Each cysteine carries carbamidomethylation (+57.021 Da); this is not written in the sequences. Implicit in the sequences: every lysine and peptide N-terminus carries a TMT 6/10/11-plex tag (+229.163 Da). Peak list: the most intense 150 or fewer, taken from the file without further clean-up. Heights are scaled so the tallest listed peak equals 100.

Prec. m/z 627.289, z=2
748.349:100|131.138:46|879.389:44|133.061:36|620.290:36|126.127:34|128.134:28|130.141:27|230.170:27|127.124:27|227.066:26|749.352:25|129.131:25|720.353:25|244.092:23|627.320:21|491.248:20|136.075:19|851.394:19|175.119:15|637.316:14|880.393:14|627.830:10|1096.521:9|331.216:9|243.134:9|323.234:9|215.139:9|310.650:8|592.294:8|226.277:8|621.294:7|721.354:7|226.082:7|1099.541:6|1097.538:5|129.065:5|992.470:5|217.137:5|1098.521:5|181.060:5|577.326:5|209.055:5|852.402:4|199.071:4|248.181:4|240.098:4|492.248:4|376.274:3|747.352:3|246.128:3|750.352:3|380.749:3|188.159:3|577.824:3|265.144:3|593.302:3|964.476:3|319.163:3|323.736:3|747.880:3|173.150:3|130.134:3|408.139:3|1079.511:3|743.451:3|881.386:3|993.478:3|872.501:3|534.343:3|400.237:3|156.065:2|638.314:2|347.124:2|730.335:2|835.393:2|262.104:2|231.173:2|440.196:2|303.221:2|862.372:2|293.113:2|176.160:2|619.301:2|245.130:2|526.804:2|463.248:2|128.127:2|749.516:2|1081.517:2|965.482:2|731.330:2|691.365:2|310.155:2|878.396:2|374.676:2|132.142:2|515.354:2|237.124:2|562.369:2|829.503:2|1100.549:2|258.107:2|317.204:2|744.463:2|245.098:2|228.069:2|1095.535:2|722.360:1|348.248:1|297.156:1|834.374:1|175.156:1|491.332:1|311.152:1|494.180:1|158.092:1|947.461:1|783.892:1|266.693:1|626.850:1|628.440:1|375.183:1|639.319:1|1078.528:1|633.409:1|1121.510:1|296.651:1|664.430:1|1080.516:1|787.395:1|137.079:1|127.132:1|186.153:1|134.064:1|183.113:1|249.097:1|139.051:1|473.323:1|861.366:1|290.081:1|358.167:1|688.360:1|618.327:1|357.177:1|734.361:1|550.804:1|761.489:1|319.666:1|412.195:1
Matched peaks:
133.061	y1
262.104	y2
375.183	y3
331.216	b1
491.248	b2
620.290	b3
748.349	b4
879.389	b5
992.470	b6
1121.510	b7
244.092	y2-H2O
357.177	y3-H2O
730.335	b4-H2O
862.372	b5-NH3
303.221	a1
463.248	a2
592.294	a3
720.353	a4
851.394	a5
964.476	a6
215.139	internal LE-CO
217.137	internal ML-CO
240.098	internal EQ-H2O
243.134	internal LE
245.130	internal ML
258.107	internal EQ
290.081	internal CE
230.170	cleaved tag
126.127	reporter
127.124	reporter
127.132	reporter
128.127	reporter
128.134	reporter
129.131	reporter
130.134	reporter
130.141	reporter
131.138	reporter
132.142	reporter iso1
134.064	y1 iso1
231.173	cleaved tag iso1
245.098	y2-H2O iso1
492.248	b2 iso1
593.302	a3 iso1
621.294	b3 iso1
721.354	a4 iso1
722.360	a4 iso2
749.352	b4 iso1
750.352	b4 iso2
852.402	a5 iso1
880.393	b5 iso1
965.482	a6 iso1
993.478	b6 iso1
Candidates:
  TCEQMLEN | 99%
Mods: only the fixed ones; Formula: C47[13C]4H85N12[15N]O19S2; Intensity explained: 67%; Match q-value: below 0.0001; From protein: Mediator of RNA polymerase II transcription subunit 11 (MED11, Q9P086); Protein positions: 110-117; Protein's organism: Homo sapiens

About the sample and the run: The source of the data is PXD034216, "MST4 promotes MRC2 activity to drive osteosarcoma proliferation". Organism of origin: Homo sapiens. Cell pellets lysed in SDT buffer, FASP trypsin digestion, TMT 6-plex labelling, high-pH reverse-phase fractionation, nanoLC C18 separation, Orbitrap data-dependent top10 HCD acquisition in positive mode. Conditions of this sample: strain: SaOS-2; material: osteosarcoma cells; tmt mix: MST4 overexpression and empty vector control, three replicates each. The digesting enzyme was trypsin. These are HCD spectra acquired on Orbitrap Fusion.